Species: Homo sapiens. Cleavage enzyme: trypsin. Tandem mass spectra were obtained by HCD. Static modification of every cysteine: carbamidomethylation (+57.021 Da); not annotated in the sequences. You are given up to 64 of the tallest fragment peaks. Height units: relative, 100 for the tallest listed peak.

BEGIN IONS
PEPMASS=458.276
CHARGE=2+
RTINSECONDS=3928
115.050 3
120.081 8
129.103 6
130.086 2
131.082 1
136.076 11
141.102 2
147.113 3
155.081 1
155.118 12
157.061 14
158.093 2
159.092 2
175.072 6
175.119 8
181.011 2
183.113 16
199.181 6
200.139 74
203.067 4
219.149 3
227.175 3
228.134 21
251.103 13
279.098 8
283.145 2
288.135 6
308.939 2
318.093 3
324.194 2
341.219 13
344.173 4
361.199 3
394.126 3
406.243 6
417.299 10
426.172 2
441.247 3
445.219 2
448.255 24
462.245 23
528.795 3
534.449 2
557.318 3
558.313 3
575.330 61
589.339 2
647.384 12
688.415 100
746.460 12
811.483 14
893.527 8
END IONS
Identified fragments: 175.12 -> y1 +R, 361.20 -> y2 +W, 462.25 -> y3 +T, 575.33 -> y4 +L, 688.42 -> y5 +L, 228.13 -> b2 +NL, 341.22 -> b3 +L, 158.09 -> y1-NH3, 344.17 -> y2-NH3, 445.22 -> y3-NH3, 557.32 -> y4-H2O, 324.19 -> b3-NH3, 200.14 -> a2, 199.18 -> internal LL-CO, 227.18 -> internal LL, 288.14 -> internal TW, 159.09 -> W immonium
ID: NLLLTWR (prob. 99%)
Calculated mass: 914.5338 Da | Intensity explained: 60% | Bonds covered: 5 of 6 | Stretches of unproven order: N1-L2